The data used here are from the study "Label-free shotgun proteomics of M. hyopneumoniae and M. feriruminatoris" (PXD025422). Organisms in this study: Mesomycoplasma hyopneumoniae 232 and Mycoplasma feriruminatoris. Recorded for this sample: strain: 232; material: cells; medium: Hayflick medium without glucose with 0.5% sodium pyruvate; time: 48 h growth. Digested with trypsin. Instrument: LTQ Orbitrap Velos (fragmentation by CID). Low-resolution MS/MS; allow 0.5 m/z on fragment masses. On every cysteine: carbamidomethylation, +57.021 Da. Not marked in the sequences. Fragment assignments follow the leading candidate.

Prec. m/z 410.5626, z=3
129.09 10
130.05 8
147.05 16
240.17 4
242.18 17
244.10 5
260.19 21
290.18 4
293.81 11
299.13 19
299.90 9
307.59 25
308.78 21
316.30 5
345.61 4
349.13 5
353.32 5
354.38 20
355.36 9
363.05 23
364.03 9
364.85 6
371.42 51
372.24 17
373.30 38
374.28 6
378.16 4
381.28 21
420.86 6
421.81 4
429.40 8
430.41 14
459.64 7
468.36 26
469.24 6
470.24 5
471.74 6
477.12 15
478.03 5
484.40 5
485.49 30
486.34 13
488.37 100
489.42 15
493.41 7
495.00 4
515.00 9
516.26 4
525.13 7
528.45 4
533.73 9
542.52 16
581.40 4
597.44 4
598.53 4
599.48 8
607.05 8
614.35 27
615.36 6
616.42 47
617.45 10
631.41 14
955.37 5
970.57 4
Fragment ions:
| m/z | ion |
|---|---|
| 129.09 | y1-H2O |
| 147.05 | y1 |
| 242.18 | b2 |
| 260.19 | y2 |
| 307.59 | b5++ |
| 353.32 | b3-H2O |
| 371.42 | b3 or b6++ |
| 373.30 | y3 |
| 374.28 | y3 M+1 |
| 429.40 | b7++ |
| 430.41 | y7++ |
| 468.36 | b4-NH3 |
| 469.24 | b4-NH3 M+1 |
| 485.49 | b8++ or b4 |
| 488.37 | y4 |
| 489.42 | y4 M+1 |
| 495.00 | y8++ |
| 542.52 | b9++ or y9-H2O++ |
| 614.35 | b5 |
| 615.36 | b5 M+1 |
| 616.42 | y5 |
| 617.45 | y5 M+1 |
| 970.57 | b8 |
Peptide candidates:
1. KLENEQDLLK, probability 99%
PTMs: none
Calculated monoisotopic mass: 1228.6663 Da
Precursor mass error: -0.3 ppm
Matched intensity: 58%
Bonds covered: 7 of 9
Organism: Mesomycoplasma hyopneumoniae
Observed mass: 1228.666 Da